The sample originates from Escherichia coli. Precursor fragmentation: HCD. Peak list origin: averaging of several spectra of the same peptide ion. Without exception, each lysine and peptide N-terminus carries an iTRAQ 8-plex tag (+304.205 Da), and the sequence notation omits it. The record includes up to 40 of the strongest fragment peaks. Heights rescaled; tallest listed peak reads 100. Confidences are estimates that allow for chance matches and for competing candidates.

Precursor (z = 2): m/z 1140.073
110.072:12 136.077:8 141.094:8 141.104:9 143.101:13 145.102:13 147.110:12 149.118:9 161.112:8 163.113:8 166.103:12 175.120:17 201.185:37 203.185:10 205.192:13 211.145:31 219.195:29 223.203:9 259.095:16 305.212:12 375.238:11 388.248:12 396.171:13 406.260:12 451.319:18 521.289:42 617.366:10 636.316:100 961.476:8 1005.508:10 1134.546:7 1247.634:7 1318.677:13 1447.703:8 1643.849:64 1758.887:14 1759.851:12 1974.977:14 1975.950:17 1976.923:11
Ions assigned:
m/z 175.12: y1 +R
m/z 375.24: y3 +LS
m/z 617.37: y5 +IE
m/z 1005.51: y8 +QME
m/z 1134.55: y9 +E
m/z 1247.63: y10 +I
m/z 1318.68: y11 +A
m/z 1447.70: y12 +E
m/z 1643.85: y14 +PV
m/z 1758.89: y15 +D
m/z 406.26: b1 +T
m/z 521.29: b2 +D
m/z 636.32: b3 +D
m/z 961.48: b6 +PVE
m/z 305.21: cleaved tag
Potential peptides:
  TDDPVEAIEQMEIELSR 0.99
Modifications: only the fixed ones | Elemental formula: C89[13C]7H159N24[15N]O36S | Theoretical neutral mass: 2278.1305 Da | Explained intensity: 49% | From protein: Chromosome partition protein MukB (mukB, P22523) | Species: Escherichia coli | Residues the ladder does not order: P4-V5, Q10-E12, I13-E14, L15-S16